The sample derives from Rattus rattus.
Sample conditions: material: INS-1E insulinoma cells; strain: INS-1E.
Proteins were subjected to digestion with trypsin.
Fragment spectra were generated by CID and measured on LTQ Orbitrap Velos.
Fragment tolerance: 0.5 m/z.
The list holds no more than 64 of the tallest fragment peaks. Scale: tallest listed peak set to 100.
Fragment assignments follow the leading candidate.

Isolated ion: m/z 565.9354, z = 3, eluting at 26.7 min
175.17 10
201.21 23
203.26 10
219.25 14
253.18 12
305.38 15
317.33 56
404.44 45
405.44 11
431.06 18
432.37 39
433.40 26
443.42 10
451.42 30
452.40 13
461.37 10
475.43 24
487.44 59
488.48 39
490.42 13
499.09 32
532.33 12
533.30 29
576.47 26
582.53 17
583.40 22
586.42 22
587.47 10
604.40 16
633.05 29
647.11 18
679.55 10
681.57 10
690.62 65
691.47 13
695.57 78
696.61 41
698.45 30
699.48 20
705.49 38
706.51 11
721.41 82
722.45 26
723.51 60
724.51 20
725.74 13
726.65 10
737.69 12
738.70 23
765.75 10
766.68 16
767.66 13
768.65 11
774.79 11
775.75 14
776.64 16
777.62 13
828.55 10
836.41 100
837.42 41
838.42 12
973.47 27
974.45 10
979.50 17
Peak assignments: 175.17 y1 +R, 317.33 y3 +AA, 432.37 y4 +D, 721.41 y6 +C[+57.0215]E, 836.41 y7 +D, 973.47 y8 +H, 487.44 y8²⁺, 647.11 y11²⁺ +ATF, 404.44 b1 +[+304.2054]-V, 475.43 b2 +A, 576.47 b3 +T, 723.51 b4 +F, 431.06 b5²⁺ +H, 633.05 b8²⁺ +DC[+57.0215]E, 690.62 b9²⁺ +D, 705.49 b4-H2O, 681.57 b9-H2O²⁺, 405.44 b1 M+1, 706.51 b4-H2O M+1, 722.45 y6 M+1, 724.51 b4 M+1, 837.42 y7 M+1, 974.45 y8 M+1
Proposed peptides: {"[+304.2054]-VATFHDC[+57.0215]EDAAR": "very high, 99%"}
PTMs: an iTRAQ 8-plex tag on the N-terminus and carbamidomethylation on C7 | Error: -8.6 ppm | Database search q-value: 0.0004